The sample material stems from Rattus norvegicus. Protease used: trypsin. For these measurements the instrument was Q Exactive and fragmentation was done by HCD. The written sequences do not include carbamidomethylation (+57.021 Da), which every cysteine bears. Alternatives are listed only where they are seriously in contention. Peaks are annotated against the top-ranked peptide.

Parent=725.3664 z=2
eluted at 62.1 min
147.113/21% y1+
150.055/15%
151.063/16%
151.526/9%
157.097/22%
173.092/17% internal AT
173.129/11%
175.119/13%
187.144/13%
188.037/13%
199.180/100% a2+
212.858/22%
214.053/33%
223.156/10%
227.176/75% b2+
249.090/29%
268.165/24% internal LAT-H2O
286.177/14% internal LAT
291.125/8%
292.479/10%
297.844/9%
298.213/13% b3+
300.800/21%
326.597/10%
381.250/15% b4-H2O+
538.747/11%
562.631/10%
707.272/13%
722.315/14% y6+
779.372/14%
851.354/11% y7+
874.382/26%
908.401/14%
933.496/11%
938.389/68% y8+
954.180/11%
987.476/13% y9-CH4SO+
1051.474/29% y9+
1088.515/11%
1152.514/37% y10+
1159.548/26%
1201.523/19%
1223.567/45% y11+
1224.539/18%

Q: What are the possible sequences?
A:
1. ILATLSENNM[Oxidation]EAK: 0.99

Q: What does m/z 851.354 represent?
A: m/z 851.354 is assigned as y7+, that is, the last 7 residues (ENNMEAK), charge 1+.

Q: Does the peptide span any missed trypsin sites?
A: None.